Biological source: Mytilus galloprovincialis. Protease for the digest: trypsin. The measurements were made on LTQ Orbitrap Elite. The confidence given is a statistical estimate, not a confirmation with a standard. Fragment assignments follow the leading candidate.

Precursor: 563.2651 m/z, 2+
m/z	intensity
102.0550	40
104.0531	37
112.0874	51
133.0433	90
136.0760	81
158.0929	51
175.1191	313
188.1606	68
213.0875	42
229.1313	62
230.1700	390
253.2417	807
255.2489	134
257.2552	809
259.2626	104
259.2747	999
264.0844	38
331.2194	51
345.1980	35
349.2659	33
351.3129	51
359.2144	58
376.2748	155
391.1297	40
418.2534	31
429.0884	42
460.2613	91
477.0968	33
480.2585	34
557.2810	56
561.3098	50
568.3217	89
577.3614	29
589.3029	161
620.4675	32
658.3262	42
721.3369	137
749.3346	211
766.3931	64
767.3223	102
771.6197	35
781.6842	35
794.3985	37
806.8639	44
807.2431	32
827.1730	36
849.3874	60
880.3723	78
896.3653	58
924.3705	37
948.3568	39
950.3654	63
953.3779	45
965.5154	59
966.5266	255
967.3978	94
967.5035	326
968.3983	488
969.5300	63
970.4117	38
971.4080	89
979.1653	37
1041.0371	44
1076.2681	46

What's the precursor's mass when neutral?
1124.516 Da, obtained as 2 × (m/z − 1.00728).

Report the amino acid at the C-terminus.
It is arginine (R).

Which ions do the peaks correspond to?
230.17 [intact tag]; 175.12 [y1]; 749.33 [b4]; 589.30 [b3]; 721.34 [a4]; 767.32 [y6]; 460.26 [b2]; 133.04 [immonium C(cam)]; 880.37 [b5]; 229.13 [y2-17]; 359.21 [b1]; 112.09 [immonium R-17]; 331.22 [a1]; 158.09 [y1-17]; 561.31 [a3]; 102.06 [immonium E]; 104.05 [immonium M]

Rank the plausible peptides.
(tmt)-ETEC(cam)MAR
Confidence in the match: 0.95
Alternative assignments: none

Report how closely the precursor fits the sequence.
The calculated m/z is 563.2651, so the error is -0.1 ppm.